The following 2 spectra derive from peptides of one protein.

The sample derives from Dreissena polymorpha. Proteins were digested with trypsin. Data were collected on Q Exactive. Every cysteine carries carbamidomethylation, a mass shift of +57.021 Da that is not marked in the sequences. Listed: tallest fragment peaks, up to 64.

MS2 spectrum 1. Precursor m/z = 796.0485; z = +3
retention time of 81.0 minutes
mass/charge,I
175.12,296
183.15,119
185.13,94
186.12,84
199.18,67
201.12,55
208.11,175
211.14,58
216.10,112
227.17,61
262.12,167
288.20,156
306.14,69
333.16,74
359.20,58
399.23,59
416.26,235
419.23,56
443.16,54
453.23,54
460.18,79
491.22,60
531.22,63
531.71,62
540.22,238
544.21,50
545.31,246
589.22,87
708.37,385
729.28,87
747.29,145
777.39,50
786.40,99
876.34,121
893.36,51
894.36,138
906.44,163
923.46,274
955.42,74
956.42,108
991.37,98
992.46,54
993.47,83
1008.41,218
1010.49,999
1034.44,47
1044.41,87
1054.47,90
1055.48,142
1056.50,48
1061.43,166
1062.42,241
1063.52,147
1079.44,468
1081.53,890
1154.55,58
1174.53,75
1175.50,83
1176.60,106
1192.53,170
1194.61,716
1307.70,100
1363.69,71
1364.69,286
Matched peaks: 175.12 [y1 +R], 288.20 [y2 +L], 416.26 [y3 +Q], 545.31 [y4 +E], 708.37 [y5 +Y], 923.46 [y7 +QS], 1010.49 [y8 +S], 1081.53 [y9 +A], 1194.61 [y10 +L], 1307.70 [y11 +I], 460.18 [b4], 589.22 [b5 +E], 747.29 [b7 +SA], 894.36 [b8 +F], 1008.41 [b9 +N], 1079.44 [b10 +A], 1192.53 [b11 +I], 399.23 [y3-NH3], 777.39 [y6-H2O], 906.44 [y7-NH3], 453.23 [y7-H2O 2+], 1063.52 [y9-H2O], 1176.60 [y10-H2O], 991.37 [b9-NH3], 1061.43 [b10-H2O], 1062.42 [b10-NH3], 1174.53 [b11-H2O], 1175.50 [b11-NH3], 185.13 [AI internal], 199.18 [IL-CO internal], 216.10 [SQ internal], 227.17 [IL internal], 262.12 [FN internal], 306.14 [SAF internal], 333.16 [AFN internal]
Call: WGTDESAFNAILASQSYEQLR (99%)

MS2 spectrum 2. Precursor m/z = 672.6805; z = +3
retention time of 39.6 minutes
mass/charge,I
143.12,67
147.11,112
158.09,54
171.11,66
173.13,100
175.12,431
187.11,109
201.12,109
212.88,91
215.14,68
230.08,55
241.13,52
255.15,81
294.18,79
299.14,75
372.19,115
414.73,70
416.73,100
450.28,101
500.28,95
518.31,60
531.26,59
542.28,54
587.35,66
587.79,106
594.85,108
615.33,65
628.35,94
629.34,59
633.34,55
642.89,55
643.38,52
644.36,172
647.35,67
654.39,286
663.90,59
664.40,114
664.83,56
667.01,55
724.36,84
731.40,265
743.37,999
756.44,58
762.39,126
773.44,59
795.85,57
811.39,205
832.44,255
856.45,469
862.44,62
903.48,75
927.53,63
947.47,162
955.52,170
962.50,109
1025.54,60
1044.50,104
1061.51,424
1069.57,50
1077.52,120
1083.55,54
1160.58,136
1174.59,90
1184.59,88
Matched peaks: 175.12 [y1 +R], 450.28 [y3 +FK], 587.35 [y4 +H], 294.18 [y4 2+], 644.36 [y5 +G], 731.40 [y6 +S], 832.44 [y7 +T], 416.73 [y7 2+], 947.47 [y8 +D], 1061.51 [y9 +N], 531.26 [y9 2+], 1160.58 [y10 +V], 500.28 [b4], 628.35 [b5 +Q], 743.37 [b6 +D], 372.19 [b6 2+], 856.45 [b7 +I], 955.52 [b8 +V], 1069.57 [b9 +N], 1184.59 [b10 +D], 158.09 [y1-NH3], 1044.50 [y9-NH3], 241.13 [b2-NH3], 927.53 [a8], 667.01 [precursor-NH3 3+], 230.08 [ND internal]
Call: TRLEQDIVNDTSGHFKR (99%)

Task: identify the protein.
Annexin (DPMN_025094, A0A9D4LQG7).

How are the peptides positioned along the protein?
TRLEQDIVNDTSGHFKR (378-394), WGTDESAFNAILASQSYEQLR (430-450).

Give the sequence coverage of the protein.
Out of 483 residues, 38; that is 8%.